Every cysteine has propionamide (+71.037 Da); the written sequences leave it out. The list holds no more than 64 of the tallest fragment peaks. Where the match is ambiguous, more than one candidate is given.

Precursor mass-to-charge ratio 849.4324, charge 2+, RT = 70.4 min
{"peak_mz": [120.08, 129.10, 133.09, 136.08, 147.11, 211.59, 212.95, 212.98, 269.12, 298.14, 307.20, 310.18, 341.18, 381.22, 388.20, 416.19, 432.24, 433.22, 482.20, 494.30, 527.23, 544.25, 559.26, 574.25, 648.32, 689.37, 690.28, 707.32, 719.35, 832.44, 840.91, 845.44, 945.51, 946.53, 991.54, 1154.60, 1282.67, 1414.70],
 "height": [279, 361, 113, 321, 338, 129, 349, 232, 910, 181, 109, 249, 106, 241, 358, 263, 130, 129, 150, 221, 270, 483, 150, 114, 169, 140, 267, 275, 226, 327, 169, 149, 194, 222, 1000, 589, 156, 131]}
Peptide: PGNFQYPAETVLAYK
Confidence: very high, 99%
Modified residues: none; Monoisotopic mass: 1696.8461 Da; Precursor error: +2.5 ppm; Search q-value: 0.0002; Source protein: NAD(P)H dehydrogenase [quinone] 1 (NQO1, A0AAA9TJ11); Residues: 98-112; Cleavage: one end was not made by the enzyme; Order taken from the database: P1-N3, P7-V11
Peaks accounted for: [(147.11, "y1"), (310.18, "y2"), (381.22, "y3"), (494.30, "y4"), (991.54, "y9"), (1154.60, "y10"), (1282.67, "y11"), (269.12, "b3"), (416.19, "b4"), (544.25, "b5"), (707.32, "b6"), (129.10, "y1-H2O"), (527.23, "b5-NH3"), (690.28, "b6-NH3"), (388.20, "a4"), (840.91, "precursor-NH3^2"), (298.14, "internal PAE"), (120.08, "Imm-F"), (136.08, "Imm-Y")]

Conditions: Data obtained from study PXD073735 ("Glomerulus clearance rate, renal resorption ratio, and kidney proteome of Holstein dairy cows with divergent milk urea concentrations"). The biological material was derived from Bos taurus. Protein digestion was performed with trypsin. Acquisition instrument: Q Exactive HF.